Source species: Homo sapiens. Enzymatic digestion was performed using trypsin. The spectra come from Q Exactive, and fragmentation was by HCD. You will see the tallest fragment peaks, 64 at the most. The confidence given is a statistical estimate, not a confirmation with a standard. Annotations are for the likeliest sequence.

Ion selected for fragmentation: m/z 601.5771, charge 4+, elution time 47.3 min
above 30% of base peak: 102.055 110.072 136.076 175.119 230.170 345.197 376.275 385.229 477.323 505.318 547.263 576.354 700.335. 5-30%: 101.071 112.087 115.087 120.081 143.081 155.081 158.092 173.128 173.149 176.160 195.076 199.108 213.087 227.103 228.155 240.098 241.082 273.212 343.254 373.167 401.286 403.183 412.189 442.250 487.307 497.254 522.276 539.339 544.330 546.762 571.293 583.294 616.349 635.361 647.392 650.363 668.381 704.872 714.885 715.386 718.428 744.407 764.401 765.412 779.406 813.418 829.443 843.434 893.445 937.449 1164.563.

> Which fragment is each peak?
376.28 -> y1+ +K[+229.1629]; 505.32 -> y2+ +E; 576.35 -> y3+ +A; 647.39 -> y4+ +A; 718.43 -> y5+ +A; 345.20 -> b1+ +[+229.1629]-D; 442.25 -> b2+ +P; 571.29 -> b3+ +E; 700.34 -> b4+ +E; 813.42 -> b5+ +I; 650.36 -> b7++ +EK[+229.1629]; 714.89 -> b8++ +E; 779.41 -> b9++ +E; 843.43 -> b10++ +Q; 487.31 -> y2-H2O+; 616.35 -> internal EK[+229.1629]E; 744.41 -> internal K[+229.1629]EEQ; 101.07 -> immonium Q; 102.06 -> immonium E; 230.17 -> cleaved tag; 715.39 -> b8++ isotope

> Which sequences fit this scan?
1. [+229.1629]-DPEEIEK[+229.1629]EEQAAAEK[+229.1629]	very strong